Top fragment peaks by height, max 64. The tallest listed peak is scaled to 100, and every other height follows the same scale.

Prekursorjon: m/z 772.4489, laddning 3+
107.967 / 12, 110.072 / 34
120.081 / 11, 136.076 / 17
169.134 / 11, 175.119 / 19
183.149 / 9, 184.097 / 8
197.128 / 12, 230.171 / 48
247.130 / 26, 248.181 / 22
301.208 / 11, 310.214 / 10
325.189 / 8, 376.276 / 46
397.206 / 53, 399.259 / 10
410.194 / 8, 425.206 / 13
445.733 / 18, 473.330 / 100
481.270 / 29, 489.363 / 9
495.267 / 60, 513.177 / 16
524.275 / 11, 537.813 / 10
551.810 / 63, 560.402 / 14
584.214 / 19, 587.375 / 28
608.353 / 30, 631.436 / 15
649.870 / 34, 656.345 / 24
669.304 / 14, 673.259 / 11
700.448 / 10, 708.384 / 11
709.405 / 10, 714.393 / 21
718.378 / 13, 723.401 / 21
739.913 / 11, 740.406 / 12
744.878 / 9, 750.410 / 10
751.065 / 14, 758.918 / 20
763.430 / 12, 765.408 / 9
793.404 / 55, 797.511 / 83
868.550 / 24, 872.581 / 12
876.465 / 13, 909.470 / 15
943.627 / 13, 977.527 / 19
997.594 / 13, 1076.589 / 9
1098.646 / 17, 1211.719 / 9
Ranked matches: {"(+229.16)-APEEHPTLLTEAPLNPK(+229.16)": "90%"}
Mods: a TMT 6/10/11-plex tag on the N-terminus and a TMT 6/10/11-plex tag on K17
Elemental formula: C99[13C]8H173N23[15N]2O31
Monoisotopic mass: 2314.2938 Da
Precursor mass error: +13.4 ppm
Explained peaks:
376.276: y(1) +K(+229.16)
473.330: y(2) +P
587.375: y(3) +N
700.448: y(4) +L
797.511: y(5) +P
399.259: y(5)++
868.550: y(6) +A
997.594: y(7) +E
1098.646: y(8) +T
1211.719: y(9) +L
301.208: b(1) +(+229.16)-A
656.345: b(4) +PEE
793.404: b(5) +H
397.206: b(5)++
445.733: b(6)++ +P
765.408: a(5)
325.189: internal PLN
110.072: immonium H
230.171: intact tag

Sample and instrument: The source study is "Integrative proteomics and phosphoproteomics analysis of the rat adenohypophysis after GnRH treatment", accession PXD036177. Origin (species): Rattus norvegicus. Conditions of this sample: material: adenohypophysis; multiplexed conditions: negative control and GnRH (gonadorelin) treated. Cleavage enzyme: trypsin. Instrument: Q Exactive HF (fragmentation by HCD).